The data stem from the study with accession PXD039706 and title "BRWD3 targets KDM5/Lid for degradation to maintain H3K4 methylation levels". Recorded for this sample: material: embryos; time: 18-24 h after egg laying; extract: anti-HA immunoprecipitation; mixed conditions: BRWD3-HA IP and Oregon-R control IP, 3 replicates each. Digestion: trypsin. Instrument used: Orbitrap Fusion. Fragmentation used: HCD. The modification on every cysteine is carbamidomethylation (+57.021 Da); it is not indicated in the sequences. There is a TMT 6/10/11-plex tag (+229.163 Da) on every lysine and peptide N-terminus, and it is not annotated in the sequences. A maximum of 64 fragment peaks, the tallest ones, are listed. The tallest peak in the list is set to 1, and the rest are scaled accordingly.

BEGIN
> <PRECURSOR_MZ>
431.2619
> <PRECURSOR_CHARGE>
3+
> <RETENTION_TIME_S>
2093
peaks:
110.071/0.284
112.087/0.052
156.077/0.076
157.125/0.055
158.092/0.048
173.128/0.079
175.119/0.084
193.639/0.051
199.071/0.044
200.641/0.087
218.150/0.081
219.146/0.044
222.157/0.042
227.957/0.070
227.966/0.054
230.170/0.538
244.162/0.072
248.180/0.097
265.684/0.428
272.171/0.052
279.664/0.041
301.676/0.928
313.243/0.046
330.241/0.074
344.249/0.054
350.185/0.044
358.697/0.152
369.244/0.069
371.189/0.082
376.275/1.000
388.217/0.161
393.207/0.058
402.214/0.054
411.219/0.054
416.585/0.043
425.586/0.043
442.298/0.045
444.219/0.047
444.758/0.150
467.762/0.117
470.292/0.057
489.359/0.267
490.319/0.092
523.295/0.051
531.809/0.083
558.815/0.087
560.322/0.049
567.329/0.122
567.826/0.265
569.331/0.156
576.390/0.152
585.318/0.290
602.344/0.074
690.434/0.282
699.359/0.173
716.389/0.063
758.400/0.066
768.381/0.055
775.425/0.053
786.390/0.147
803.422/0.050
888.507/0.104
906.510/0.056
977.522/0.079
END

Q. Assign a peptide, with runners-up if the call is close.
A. RTDNSLK [99%]

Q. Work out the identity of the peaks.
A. 376.28: y1; 489.36: y2; 576.39: y3; 690.43: y4; 906.51: y6; 193.64: b1^2+; 244.16: b2^2+; 602.34: b3; 301.68: b3^2+; 716.39: b4; 358.70: b4^2+; 803.42: b5; 402.21: b5^2+; 470.29: b2-NH3; 585.32: b3-NH3; 699.36: b4-NH3; 350.19: b4-NH3^2+; 786.39: b5-NH3; 393.21: b5-H2O^2+; 775.43: a5; 425.59: precursor-NH3^3+; 112.09: imm R-NH3; 230.17: tag ion

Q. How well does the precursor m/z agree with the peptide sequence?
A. The calculated value is m/z 431.2627, and the resulting error is -1.8 ppm.

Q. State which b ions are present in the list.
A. b1, b2, b3, b4 and b5.